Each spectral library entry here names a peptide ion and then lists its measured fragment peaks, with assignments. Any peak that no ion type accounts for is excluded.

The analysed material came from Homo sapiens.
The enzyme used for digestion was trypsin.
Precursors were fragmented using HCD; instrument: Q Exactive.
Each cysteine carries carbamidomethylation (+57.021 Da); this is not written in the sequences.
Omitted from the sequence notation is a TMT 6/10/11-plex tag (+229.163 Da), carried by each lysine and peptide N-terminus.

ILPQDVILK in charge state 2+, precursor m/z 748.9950
101.0712	7.9 immonium Q,
198.1231	4.9 int PQ-28,
226.1179	8.1 int PQ,
230.1692	100.0 tag ion,
315.2583	36.7 a1,
341.1444	16.4 int PQD,
343.2532	83.1 b1,
376.2749	48.1 y1,
428.3427	10.3 a2,
440.2122	14.8 int PQDV,
454.2288	2.9 int LPQD,
456.3373	60.4 b2,
489.3589	27.7 y2,
521.3276	2.8 y7^2,
553.2968	9.2 int PQDVI,
602.4425	18.1 y3,
666.3805	3.5 int PQDVIL,
681.4481	3.0 b4,
701.5096	21.2 y4,
796.4750	19.3 b5,
816.5370	9.0 y5,
895.5437	9.7 b6,
944.5942	5.3 y6,
1008.6293	7.3 b7,
1041.6481	48.6 y7,
1121.7087	4.3 b8,
1154.7345	13.1 y8
Assignment confidence: firm, 99%

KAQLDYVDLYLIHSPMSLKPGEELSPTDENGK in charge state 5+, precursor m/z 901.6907
101.0711	26.0 immonium Q,
102.0552	11.0 immonium E,
110.0714	86.1 immonium H,
136.0753	31.3 immonium Y,
230.1693	83.3 tag ion,
376.2751	62.4 y1,
433.2970	9.5 y2,
589.3513	18.1 b6^2,
638.8856	9.6 b7^2,
655.4332	10.8 int SLKP,
676.3829	12.8 y4,
696.3993	100.0 b8^2,
752.9409	89.4 b9^2,
786.4752	19.7 int PMSLK,
791.4079	8.3 y5,
834.4729	79.5 b10^2,
891.0151	36.9 b11^2,
989.5037	18.8 y7,
1076.5378	9.1 y8,
1194.1278	32.4 y18^2,
1237.6467	12.5 y19^2,
1601.7865	15.3 y13
Assignment confidence: good, 90%

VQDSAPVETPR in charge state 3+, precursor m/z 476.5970
101.0716	3.6 immonium Q,
112.0875	1.3 immonium R-17,
158.0931	4.7 y1-17,
169.1341	63.6 int PV-28,
175.1195	14.3 y1,
197.1291	20.4 int PV,
199.1084	1.5 int TP,
229.1185	1.5 int VE,
230.1701	50.4 tag ion,
255.1458	36.0 y2-17,
272.1722	15.6 y2,
301.2440	12.6 a1,
326.1717	9.0 int PVE,
329.2394	38.6 b1,
330.1665	1.2 int VET,
349.6963	15.9 y6^2,
355.2096	2.8 y3-18,
356.1935	4.9 y3-17,
373.2204	24.2 y3,
427.2202	7.6 int PVET,
429.3041	1.4 a2,
440.2732	3.3 b2-17,
457.2992	26.4 b2,
484.2532	13.3 y4-18,
502.2636	52.2 y4,
555.2999	1.6 b3-17,
572.3268	100.0 b3,
583.3212	3.7 y5-18,
601.3320	54.6 y5,
631.3637	14.0 a4,
641.3487	35.6 b4-18,
659.3594	50.3 b4,
680.3727	3.7 y6-18,
681.3632	2.7 y6-17,
698.3849	66.2 y6,
702.4014	21.4 a5,
712.3854	4.4 b5-18,
730.3969	23.3 b5,
769.4200	3.2 y7
Assignment confidence: firm, 99%

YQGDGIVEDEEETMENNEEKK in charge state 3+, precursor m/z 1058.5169
101.0708	2.9 immonium Q,
102.0549	15.1 immonium E,
104.0526	3.6 immonium M,
136.0750	3.3 immonium Y,
229.1172	4.3 int VE,
230.1685	100.0 tag ion,
241.0808	2.6 int EE-18,
245.0754	10.8 int ED,
259.0907	7.5 int EE,
344.1436	9.0 int VED,
356.1067	4.2 int EDE-18,
358.1331	2.8 int ENN,
365.2371	12.0 a1,
367.2686	15.4 y2^2,
374.1173	4.3 int EDE,
376.2741	34.0 y1,
393.2314	37.0 b1,
431.7896	16.9 y3^2,
473.1866	2.7 int VEDE,
493.2956	8.0 a2,
496.3128	3.6 y4^2,
503.1595	2.7 int EDEE,
521.2903	33.2 b2,
544.8201	2.9 y5-17^2,
553.3327	9.1 y5^2,
578.3102	6.6 b3,
601.8387	3.0 y6-17^2,
610.3539	10.6 y6^2,
674.8734	9.5 y7^2,
693.3369	80.9 b4,
733.5322	16.4 y2,
740.3901	3.2 y8^2,
750.3589	33.1 b5,
790.9198	17.2 y9^2,
835.4466	18.8 a6,
855.4378	4.0 y10^2,
862.5714	11.6 y3,
863.4418	63.1 b6,
910.9490	3.0 y11-18^2,
934.5120	3.6 a7,
962.5123	29.6 b7,
973.5968	2.7 y4-18,
975.4763	2.7 y12-18^2,
975.9725	8.5 y12-17^2,
984.4773	8.6 y12^2,
991.6164	14.6 y4,
1041.9884	3.5 y13^2,
1052.5038	8.1 precursor-18^3,
1052.8408	23.9 precursor-17^3,
1091.5519	15.9 b8,
1105.6553	10.0 y5,
1106.5050	2.5 y14^2,
1156.0369	3.1 y15^2,
1206.5762	30.3 b9,
1219.7001	16.6 y6,
1241.0996	2.6 y17^2,
1241.5974	6.9 y17^2 13C,
1335.6233	12.2 b10,
1348.7393	17.7 y7,
1464.6432	8.4 b11,
1479.7716	11.2 y8,
1580.8167	8.7 y9,
1593.7000	4.1 b12,
1594.6984	7.8 b12 13C,
1694.7539	4.0 b13,
1709.8550	3.6 y10,
2065.9438	2.5 y13-17
Assignment confidence: firm, 99%

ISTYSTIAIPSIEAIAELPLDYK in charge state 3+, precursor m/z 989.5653
136.0756	3.5 immonium Y,
157.0971	4.5 int PS-28,
157.1333	3.8 int IA-28,
167.0814	9.5 int PS-18,
173.1284	2.2 int SI-28,
183.1490	6.8 int IP-28,
185.0920	14.8 int PS,
185.1283	7.4 int IA,
201.0869	7.9 int EA,
201.1232	2.6 int SI,
211.1439	3.4 int IP,
215.1392	1.8 int TI,
230.1694	16.9 tag ion,
243.1337	5.1 int IE,
256.1654	1.7 int AIA,
280.1652	16.8 int IPS-18,
286.1758	1.6 int TIA,
298.1759	11.1 int IPS,
314.1707	12.7 int IEA,
315.2587	1.7 a1,
326.1706	6.8 int PLD,
330.1656	2.3 int SIE,
343.2543	5.4 b1,
376.2757	21.0 y1,
385.2076	3.6 int EAIA,
401.2025	2.3 int SIEA,
427.2185	35.4 int PSIE,
430.2860	3.2 b2,
498.2554	26.1 int PSIEA,
531.3344	8.2 b3,
539.3394	63.0 y2,
611.3397	7.9 int PSIEAI,
654.3661	19.9 y3,
666.4032	1.7 a4,
694.3973	11.2 b4,
763.4186	4.3 b5-18,
767.4503	7.1 y4,
781.4294	10.8 b5,
846.4908	1.5 y5-18,
854.4808	2.8 a6,
864.5060	100.0 y5,
882.4767	37.6 b6,
967.5682	4.1 a7,
977.5863	16.9 y6,
995.5613	28.4 b7,
1038.6016	1.9 a8,
1048.5869	1.7 b8-18,
1066.5981	95.7 b8,
1088.6184	2.6 y7-18,
1106.6310	10.6 y7,
1151.6887	5.0 a9,
1177.6661	13.4 y8,
1179.6823	74.6 b9,
1290.7529	3.6 y9,
1361.7877	2.3 y10,
1788.0067	1.6 y14
Assignment confidence: firm, 99%

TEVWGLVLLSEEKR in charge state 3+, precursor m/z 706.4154
102.0552	7.5 immonium E,
112.0869	6.0 immonium R-17,
159.0912	16.6 immonium W,
175.1185	32.6 y1,
230.1691	100.0 tag ion,
266.6915	22.5 y2^2,
303.2213	6.6 a1,
331.2164	22.1 b1,
432.2645	8.4 a2,
460.2594	34.1 b2,
495.7917	4.9 y6^2,
531.3337	5.4 a3,
552.3334	8.9 y7^2,
559.3275	28.5 b3,
661.4175	5.4 y3,
686.9207	12.0 y10^2,
700.4154	10.8 precursor-18^3,
745.4066	12.2 b4,
779.9601	12.6 y11^2,
790.4594	6.6 y4,
802.4277	56.5 b5,
829.4952	7.8 y12^2,
860.4623	19.2 y5-17,
877.4918	22.1 y5,
887.5189	6.9 a6,
894.0134	7.8 y13^2,
915.5114	43.8 b6,
973.5526	10.7 y6-17,
990.5750	19.6 y6,
1014.5801	23.7 b7,
1086.6302	7.1 y7-17,
1103.6605	23.7 y7,
1127.6647	10.4 b8,
1202.7281	14.8 y8,
1372.8301	16.0 y10,
1558.9139	9.8 y11
Assignment confidence: firm, 99%